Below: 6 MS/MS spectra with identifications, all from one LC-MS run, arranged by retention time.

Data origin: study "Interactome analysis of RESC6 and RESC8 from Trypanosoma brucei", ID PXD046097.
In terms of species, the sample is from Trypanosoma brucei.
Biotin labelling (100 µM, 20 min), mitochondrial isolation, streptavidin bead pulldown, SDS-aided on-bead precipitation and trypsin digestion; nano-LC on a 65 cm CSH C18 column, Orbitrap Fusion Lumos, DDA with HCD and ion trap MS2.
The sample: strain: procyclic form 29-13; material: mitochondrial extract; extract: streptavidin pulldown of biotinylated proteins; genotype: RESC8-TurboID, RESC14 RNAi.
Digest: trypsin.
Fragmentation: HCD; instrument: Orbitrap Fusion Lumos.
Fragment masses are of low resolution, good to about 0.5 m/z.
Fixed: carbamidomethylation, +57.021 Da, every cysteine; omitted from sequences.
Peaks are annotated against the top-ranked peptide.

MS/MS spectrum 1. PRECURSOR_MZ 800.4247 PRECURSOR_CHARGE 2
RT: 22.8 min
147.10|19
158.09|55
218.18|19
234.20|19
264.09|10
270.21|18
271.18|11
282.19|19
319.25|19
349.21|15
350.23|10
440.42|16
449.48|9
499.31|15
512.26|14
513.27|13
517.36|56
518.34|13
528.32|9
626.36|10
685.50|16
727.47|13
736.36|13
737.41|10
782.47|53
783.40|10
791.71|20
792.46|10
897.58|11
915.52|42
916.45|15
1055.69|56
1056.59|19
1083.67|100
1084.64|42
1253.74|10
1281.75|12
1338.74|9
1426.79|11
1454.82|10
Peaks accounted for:
y1: 147.10
y2: 218.18
b2: 270.21
y3: 319.25
y5-H2O: 499.31
y5: 517.36
y5 M+1: 518.34
b4: 528.32
y7: 685.50
b6: 727.47
p-H2O^2: 791.71
b8-H2O: 897.58
b8: 915.52
b8 M+1: 916.45
y11-NH3 or a10: 1055.69
b10: 1083.67
b10 M+1: 1084.64
a12: 1253.74
b12: 1281.75
y14-NH3: 1426.79
Best match: RLEEAQTSPAPTTAK
Assignment confidence: 0.99
Theoretical neutral mass: 1598.8264 Da; Intensity explained: 61%; Bond coverage: 8 of 14; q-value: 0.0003

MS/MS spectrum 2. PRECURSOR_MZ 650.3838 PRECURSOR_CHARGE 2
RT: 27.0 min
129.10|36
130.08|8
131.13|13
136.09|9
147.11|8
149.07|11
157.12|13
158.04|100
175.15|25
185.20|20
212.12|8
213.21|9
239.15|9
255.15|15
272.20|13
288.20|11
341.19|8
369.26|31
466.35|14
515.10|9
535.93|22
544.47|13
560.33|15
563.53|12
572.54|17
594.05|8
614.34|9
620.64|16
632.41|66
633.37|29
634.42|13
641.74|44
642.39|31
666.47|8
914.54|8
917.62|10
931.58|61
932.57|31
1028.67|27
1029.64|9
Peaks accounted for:
y1-H2O: 157.12
y1: 175.15
a2: 185.20
b2: 213.21
y2-NH3: 255.15
y2: 272.20
a3: 341.19
b3: 369.26
b4: 466.35
y9^2: 544.47
b10^2: 563.53
y10^2: 594.05
y5: 634.42
p-H2O^2: 641.74
b6: 666.47
y8-NH3: 914.54
y8: 931.58
y8 M+1: 932.57
b9: 1028.67
b9 M+1: 1029.64
Best match: IVRPAESFKPR
Assignment confidence: 0.99
Theoretical neutral mass: 1298.7459 Da; Intensity explained: 47%; Bond coverage: 7 of 10; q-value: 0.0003

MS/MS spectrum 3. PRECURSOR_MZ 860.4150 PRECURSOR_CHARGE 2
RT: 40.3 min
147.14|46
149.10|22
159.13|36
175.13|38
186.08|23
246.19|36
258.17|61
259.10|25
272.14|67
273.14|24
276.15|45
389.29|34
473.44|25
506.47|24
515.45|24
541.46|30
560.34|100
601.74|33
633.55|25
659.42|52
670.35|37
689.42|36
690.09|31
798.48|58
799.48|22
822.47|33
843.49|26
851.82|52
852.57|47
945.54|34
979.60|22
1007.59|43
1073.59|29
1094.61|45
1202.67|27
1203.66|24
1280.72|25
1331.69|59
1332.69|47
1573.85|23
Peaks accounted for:
y1: 175.13
b2: 258.17
y2: 276.15
y3: 389.29
p-H2O^2: 851.82
y8: 1073.59
b10: 1331.69
b10 M+1: 1332.69
Best match: KEEEMYMYARLTR
Assignment confidence: 0.90
Theoretical neutral mass: 1718.8120 Da; Intensity explained: 24%; Bond coverage: 5 of 12; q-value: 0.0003

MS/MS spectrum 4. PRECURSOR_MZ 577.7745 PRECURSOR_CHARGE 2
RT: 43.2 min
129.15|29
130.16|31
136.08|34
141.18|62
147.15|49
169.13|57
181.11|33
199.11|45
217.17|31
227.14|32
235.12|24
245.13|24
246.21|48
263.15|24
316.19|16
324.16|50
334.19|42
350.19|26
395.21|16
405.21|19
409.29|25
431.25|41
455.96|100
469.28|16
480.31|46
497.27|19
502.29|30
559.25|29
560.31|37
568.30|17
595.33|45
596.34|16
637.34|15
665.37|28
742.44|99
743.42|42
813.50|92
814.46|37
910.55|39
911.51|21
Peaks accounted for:
y1-H2O: 129.15
immonium Y: 136.08
y1: 147.15
a2: 217.17
b2-H2O: 227.14
b2: 245.13
y2: 246.21
b3-H2O: 324.16
b4-H2O: 395.21
y3: 409.29
y8^2: 455.96
y4: 480.31
b5: 560.31
y5: 595.33
y5 M+1: 596.34
y6: 742.44
y6 M+1: 743.42
y7: 813.50
y7 M+1: 814.46
y8: 910.55
y8 M+1: 911.51
Best match: EDPAFDAYVK
Assignment confidence: 0.99
Theoretical neutral mass: 1153.5292 Da; Intensity explained: 61%; Bond coverage: 8 of 9; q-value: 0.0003

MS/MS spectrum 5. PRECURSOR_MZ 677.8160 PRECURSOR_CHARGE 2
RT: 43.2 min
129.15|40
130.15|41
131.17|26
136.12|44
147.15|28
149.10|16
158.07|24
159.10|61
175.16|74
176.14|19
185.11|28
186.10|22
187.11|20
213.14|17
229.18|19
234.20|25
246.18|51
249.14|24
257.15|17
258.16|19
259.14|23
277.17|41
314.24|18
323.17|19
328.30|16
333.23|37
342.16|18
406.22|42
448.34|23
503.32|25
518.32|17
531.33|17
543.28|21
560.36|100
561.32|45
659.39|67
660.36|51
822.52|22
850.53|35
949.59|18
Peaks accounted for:
y1-H2O: 129.15
y1-NH3: 130.15
y1: 147.15
y2: 234.20
a2: 249.14
b2-H2O: 259.14
b2: 277.17
y3: 333.23
b3: 406.22
y4: 448.34
y5-H2O: 543.28
y8: 850.53
y9: 949.59
Best match: M(+15.99)EEVGTMLDVSK
Assignment confidence: 0.99
Theoretical neutral mass: 1353.6156 Da; Intensity explained: 31%; Bond coverage: 7 of 11; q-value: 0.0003

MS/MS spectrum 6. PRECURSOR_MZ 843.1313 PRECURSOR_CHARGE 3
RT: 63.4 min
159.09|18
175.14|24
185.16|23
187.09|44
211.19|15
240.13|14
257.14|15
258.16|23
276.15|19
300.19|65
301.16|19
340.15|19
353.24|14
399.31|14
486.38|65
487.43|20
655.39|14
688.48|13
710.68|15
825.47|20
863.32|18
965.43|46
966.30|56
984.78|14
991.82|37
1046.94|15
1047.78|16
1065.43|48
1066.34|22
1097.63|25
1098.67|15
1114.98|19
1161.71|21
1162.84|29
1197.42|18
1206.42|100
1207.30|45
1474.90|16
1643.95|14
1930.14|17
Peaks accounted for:
a2: 159.09
b2: 187.09
y2-H2O: 258.16
y2: 276.15
b3: 300.19
b4: 399.31
y4: 486.38
y4 M+1: 487.43
y11-H2O^2 or y17-H2O^3: 655.39
y18^3: 710.68
y14^2: 863.32
y17^2: 991.82
y18^2: 1065.43
y19^2: 1114.98
y12: 1474.90
Best match: GELVFGSLHLFYRPQTPVPLEK
Assignment confidence: 0.90
Theoretical neutral mass: 2526.3635 Da; Intensity explained: 41%; Bond coverage: 8 of 21; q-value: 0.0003